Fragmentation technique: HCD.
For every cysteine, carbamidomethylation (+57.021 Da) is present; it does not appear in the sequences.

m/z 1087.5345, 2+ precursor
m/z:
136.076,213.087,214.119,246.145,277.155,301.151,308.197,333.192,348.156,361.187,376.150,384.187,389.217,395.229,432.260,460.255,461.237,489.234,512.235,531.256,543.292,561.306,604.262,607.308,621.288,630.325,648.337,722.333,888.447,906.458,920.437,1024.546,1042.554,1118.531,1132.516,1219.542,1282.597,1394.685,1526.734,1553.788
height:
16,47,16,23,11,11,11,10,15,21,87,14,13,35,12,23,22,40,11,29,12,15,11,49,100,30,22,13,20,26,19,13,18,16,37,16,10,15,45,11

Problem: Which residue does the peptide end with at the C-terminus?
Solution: It is asparagine (N).

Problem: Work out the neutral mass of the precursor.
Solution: (m/z − 1.00728) × 2 = 2173.054 Da.

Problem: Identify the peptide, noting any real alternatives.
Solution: AAAFVTSPPLSPDPTTPDYIN
P(correct): 0.99

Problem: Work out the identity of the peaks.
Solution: y2+ at 246.145 | y5+ at 621.288 | y6+ at 722.333 | y8+ at 920.437 | y10+ at 1132.516 | y11+ at 1219.542 | y14+ at 1526.734 | b3+ at 214.119 | b4+ at 361.187 | b5+ at 460.255 | b6+ at 561.306 | b7+ at 648.337 | b11+ at 1042.554 | b16+ at 1553.788 | y5-NH3+ at 604.262 | b6-H2O+ at 543.292 | b7-H2O+ at 630.325 | b11-H2O+ at 1024.546 | a4+ at 333.192 | a5+ at 432.260 | internal PD at 213.087 | internal YI at 277.155 | internal PPL at 308.197 | internal PDY at 376.150 | internal AAFV at 389.217 | internal SPPL at 395.229 | internal PDYI at 489.234 | internal PDPTT at 512.235 | internal PPLSPD at 607.308 | Imm-Y at 136.076

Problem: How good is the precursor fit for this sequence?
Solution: -1.6 ppm, based on a calculated m/z of 1087.5362.

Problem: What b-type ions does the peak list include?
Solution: b3, b4, b5, b6, b7, b11 and b16.

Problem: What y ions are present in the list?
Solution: y2, y5, y6, y8, y10, y11 and y14.

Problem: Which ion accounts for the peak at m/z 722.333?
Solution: The peak at m/z 722.333 is assigned to y6+, which represents the last 6 residues (TPDYIN), charge 1+.